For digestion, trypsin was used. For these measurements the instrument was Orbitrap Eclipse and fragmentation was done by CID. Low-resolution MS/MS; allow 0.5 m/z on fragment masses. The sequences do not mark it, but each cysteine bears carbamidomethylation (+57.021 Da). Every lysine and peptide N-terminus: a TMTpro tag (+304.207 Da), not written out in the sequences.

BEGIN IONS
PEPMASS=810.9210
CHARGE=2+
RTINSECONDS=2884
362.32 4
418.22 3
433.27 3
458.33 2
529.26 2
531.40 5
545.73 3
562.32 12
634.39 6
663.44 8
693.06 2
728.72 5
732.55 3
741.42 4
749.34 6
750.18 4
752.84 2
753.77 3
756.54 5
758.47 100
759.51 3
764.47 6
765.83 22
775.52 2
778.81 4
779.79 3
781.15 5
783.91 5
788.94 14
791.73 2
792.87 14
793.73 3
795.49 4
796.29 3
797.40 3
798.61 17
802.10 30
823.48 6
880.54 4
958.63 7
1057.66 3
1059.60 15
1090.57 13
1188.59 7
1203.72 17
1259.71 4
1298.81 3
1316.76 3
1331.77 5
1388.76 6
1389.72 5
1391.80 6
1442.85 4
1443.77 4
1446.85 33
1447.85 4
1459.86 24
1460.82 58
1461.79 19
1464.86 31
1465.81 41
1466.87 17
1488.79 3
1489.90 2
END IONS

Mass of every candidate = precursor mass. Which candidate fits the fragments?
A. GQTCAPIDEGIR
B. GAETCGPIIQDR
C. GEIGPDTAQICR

Answer: B
Counting the matched b and y ions gives 3 for A, 18 for B and 4 for C.

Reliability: confident, 99%
Annotation: 1446.85: b11; 802.10: prec-H2O++; 798.61: y7; 1203.72: b9; 1059.60: y9; 1090.57: b8; 562.32: b3; 663.44: b4; 958.63: y8; 1188.59: y10; 823.48: b5; 531.40: y4; 1331.77: b10; 362.32: b1; 795.49: a5; 880.54: b6; 741.42: y6; 1259.71: y11; 1447.85: b11 isotope; 433.27: b2; 418.22: y3